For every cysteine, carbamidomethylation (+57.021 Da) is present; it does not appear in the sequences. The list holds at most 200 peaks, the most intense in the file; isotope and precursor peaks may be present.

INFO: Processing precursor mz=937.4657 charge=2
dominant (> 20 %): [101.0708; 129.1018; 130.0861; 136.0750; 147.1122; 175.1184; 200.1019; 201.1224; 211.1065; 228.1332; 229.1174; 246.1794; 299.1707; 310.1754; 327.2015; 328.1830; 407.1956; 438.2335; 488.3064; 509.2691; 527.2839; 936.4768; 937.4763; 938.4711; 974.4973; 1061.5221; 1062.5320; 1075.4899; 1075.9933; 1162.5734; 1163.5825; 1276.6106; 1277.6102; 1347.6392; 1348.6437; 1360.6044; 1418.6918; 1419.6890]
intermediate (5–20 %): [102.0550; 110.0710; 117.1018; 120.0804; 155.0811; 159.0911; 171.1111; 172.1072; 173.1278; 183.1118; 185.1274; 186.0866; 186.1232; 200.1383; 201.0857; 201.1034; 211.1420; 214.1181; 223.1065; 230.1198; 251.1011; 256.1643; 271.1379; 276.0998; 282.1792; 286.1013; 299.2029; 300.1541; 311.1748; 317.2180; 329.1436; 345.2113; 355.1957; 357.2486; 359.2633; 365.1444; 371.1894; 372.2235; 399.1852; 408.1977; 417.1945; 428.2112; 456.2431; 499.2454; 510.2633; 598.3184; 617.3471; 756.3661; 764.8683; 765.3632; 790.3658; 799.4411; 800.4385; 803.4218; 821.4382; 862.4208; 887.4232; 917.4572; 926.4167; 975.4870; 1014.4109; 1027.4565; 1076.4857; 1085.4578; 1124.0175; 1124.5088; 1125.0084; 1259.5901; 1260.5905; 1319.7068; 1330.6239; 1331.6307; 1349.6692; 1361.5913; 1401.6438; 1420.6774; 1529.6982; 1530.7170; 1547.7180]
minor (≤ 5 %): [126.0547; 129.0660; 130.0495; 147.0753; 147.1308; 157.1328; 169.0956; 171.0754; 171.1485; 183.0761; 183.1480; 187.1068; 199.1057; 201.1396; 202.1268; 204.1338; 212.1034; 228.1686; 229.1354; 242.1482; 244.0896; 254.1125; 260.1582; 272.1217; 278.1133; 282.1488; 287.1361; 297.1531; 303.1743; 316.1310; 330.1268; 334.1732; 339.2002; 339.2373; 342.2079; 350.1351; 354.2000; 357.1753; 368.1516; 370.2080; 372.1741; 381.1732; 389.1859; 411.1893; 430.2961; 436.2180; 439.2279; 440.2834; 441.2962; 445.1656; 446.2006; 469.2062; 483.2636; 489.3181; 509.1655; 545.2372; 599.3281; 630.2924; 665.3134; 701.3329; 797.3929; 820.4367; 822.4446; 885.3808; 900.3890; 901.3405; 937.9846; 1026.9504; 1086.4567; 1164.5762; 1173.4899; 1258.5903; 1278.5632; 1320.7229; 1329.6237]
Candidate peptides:
* EVVQAANTSGNWEELVK | firm
PTMs: none | Molecular formula: C81H128N22O29 | Calculated mass: 1872.9218 Da | Bonds covered: 15 of 16 | Protein match: Clathrin heavy chain 1 (CLTC, Q00610) | Position in protein: 1139-1155 | Taxon: Homo sapiens | Stretches of unproven order: E1-V2
Ion assignments: 101.0708 (imm Q) | 102.0550 (a1) | 129.1018 (y1-18) | 130.0861 (y1-17) | 147.1122 (y1) | 159.0911 (imm W) | 172.1072 (QA-28 internal) | 186.0866 (AN internal) | 200.1019 (QA internal) | 200.1383 (VQ-28 internal) | 201.1034 (QA internal isotope) | 201.1224 (a2) | 202.1268 (a2 isotope) | 211.1065 (b2-18) | 228.1332 (VQ internal) | 228.1686 (y2-18) | 229.1174 (b2) | 229.1354 (VQ internal isotope) | 230.1198 (b2 isotope) | 246.1794 (y2) | 271.1379 (QAA internal) | 287.1361 (ANT internal) | 299.1707 (VQA internal) | 310.1754 (b3-18) | 327.2015 (VVQ internal) | 328.1830 (b3) | 359.2633 (y3) | 370.2080 (VQAA internal) | 372.1741 (EEL internal) | 438.2335 (b4-18) | 456.2431 (b4) | 488.3064 (y4) | 509.2691 (b5-18) | 510.2633 (b5-17) | 527.2839 (b5) | 598.3184 (b6) | 617.3471 (y5) | 630.2924 (y11-17(2+)) | 665.3134 (y12-18(2+)) | 701.3329 (y13-17(2+)) | 764.8683 (y14-18(2+)) | 765.3632 (y14-18(2+) isotope) | 803.4218 (y6) | 917.4572 (y7) | 974.4973 (y8) | 1061.5221 (y9) | 1062.5320 (y9 isotope) | 1162.5734 (y10) | 1163.5825 (y10 isotope) | 1164.5762 (y10 2nd isotope) | 1258.5903 (y11-18) | 1259.5901 (y11-17) | 1260.5905 (y11-17 isotope) | 1276.6106 (y11) | 1277.6102 (y11 isotope) | 1329.6237 (y12-18) | 1330.6239 (y12-17) | 1331.6307 (y12-17 isotope) | 1347.6392 (y12) | 1348.6437 (y12 isotope) | 1401.6438 (y13-17) | 1418.6918 (y13) | 1419.6890 (y13 isotope) | 1529.6982 (y14-17)

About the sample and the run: Taxonomy: Homo sapiens. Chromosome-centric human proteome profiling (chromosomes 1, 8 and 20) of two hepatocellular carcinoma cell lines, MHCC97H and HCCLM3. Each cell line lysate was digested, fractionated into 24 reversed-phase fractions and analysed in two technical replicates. Peptides were fragmented with HCD.